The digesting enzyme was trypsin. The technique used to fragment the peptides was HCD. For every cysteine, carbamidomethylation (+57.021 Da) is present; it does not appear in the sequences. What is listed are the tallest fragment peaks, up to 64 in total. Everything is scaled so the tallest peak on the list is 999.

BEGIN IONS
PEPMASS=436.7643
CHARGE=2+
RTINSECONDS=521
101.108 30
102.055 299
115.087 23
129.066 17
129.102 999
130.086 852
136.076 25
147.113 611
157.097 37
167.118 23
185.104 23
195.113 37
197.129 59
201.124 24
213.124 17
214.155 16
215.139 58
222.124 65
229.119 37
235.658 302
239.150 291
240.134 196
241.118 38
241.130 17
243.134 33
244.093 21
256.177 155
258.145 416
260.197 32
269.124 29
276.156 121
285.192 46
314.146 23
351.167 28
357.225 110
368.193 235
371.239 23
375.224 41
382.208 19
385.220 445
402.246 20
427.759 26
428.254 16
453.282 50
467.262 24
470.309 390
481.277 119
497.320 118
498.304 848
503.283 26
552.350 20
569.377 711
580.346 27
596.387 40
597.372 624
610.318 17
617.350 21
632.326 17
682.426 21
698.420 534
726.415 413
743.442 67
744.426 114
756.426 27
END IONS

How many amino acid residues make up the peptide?
The peptide is 7 residues long.

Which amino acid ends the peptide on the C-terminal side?
K, that is, lysine.

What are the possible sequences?
VREIVEK [high]

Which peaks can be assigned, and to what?
y1: 147.113
y2: 276.156
y3: 375.224
y5: 617.350
b2: 256.177
b3: 385.220
b4: 498.304
b5: 597.372
b6: 726.415
y1-H2O: 129.102
y1-NH3: 130.086
y2-H2O: 258.145
y6-NH3: 756.426
b2-NH3: 239.150
b3-NH3: 368.193
b4-NH3: 481.277
b5-NH3: 580.346
a3: 357.225
a4: 470.309
a5: 569.377
a6: 698.420
precursor-H2O^2: 427.759
precursor-NH3^2: 428.254
internal-VE-CO: 201.124
internal-EI-CO: 215.139
internal-VE: 229.119
internal-EI: 243.134
imm(K): 101.108
imm(E): 102.055

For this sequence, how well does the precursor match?
The theoretical m/z is 436.7636, which gives an error of +1.5 ppm.

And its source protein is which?
Plastin-1 (Pls1, Q3V0K9), residues 52 to 58 (not unique: other genes encoding it, 1).

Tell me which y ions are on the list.
y1, y2, y3 and y5.